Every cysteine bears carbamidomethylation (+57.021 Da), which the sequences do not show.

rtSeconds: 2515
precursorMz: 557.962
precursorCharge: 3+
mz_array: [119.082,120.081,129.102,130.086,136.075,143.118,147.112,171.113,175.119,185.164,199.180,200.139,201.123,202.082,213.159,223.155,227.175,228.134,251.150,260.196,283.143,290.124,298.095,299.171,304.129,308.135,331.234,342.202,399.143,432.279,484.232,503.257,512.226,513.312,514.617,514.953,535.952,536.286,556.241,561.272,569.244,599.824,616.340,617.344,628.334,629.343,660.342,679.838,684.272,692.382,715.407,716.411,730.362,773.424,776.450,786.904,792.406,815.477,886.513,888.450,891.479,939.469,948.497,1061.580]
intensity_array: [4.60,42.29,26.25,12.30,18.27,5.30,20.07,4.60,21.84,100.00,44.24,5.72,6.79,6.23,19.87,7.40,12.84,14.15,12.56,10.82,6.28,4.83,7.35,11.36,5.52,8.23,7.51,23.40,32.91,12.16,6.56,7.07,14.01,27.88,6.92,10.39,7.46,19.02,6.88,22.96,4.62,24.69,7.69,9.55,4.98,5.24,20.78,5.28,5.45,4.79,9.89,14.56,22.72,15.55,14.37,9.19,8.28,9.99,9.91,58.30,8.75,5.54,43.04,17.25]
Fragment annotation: 129.102 y1-H2O; 130.086 y1-NH3; 147.112 y1; 185.164 a2; 213.159 b2; 260.196 y2; 331.234 y3; 399.143 internal TCH; 432.279 y4; 512.226 b10-NH3++; 599.824 y12++; 679.838 y13++; 730.362 y14++; 776.450 y8; 786.904 y15++; 891.479 y9; 948.497 y10; 1061.580 y11
Rank 1: VITCHLGN(deam)GSSITAIK
Est. probability: 99%
Not ruled out: n/a
Modified residues: deamidation on N8
Formula: C71H122N20O24S
Explained intensity: 41%
Residues whose order the peaks leave open: G9-I12

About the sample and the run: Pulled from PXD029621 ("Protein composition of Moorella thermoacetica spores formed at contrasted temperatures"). The biological source of the sample is Moorella thermoacetica ATCC 39073. Experimental condition: strain: ATCC 39073; material: spores; treatment: sporulation at 55 °C; medium: meat liver agar; extract: total spore protein extract. The proteins had been digested by trypsin. MS instrument: Exactive Plus | fragmentation: HCD.